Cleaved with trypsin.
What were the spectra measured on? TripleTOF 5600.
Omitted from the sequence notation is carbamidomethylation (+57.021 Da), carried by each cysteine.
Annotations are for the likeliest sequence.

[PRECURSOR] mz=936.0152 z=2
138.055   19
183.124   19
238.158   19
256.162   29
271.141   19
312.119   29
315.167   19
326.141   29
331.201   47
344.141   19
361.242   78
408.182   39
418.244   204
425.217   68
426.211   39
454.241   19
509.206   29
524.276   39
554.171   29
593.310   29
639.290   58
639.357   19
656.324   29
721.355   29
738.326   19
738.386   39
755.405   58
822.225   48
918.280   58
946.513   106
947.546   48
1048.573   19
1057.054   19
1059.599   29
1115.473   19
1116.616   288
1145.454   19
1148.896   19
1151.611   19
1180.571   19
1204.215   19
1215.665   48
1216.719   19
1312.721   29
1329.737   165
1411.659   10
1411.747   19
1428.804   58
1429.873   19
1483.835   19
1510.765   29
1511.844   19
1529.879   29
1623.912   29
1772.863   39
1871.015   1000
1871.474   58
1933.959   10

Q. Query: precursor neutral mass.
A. 1870.016 Da, found by subtracting 1.00728 from the m/z and multiplying the difference by 2.

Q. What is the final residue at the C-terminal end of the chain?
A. It is lysine (K).

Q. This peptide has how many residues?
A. It contains 19 residues.

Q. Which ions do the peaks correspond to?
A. 1871.015 precursor; 1116.616 y11; 1329.737 y13; 946.513 y9; 361.242 y3; 425.217 b5-H2O; 755.405 b8; 1428.804 y14; 1215.665 y12; 738.386 b8-NH3; 524.276 b6-H2O; 1529.879 y15; 656.324 b7; 1059.599 y10; 1312.721 y13-NH3; 1510.765 b16; 271.141 b3; 315.167 int TVN; 1180.571 b13-H2O; 1411.747 y14-NH3; 1511.844 y15-H2O

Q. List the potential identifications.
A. VNGATVNVGIDASNVVITK - 0.99

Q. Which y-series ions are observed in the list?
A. y3, y9, y10, y11, y12, y13, y14 and y15.

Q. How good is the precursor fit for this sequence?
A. Theoretical m/z 936.0153; mass error -0.1 ppm.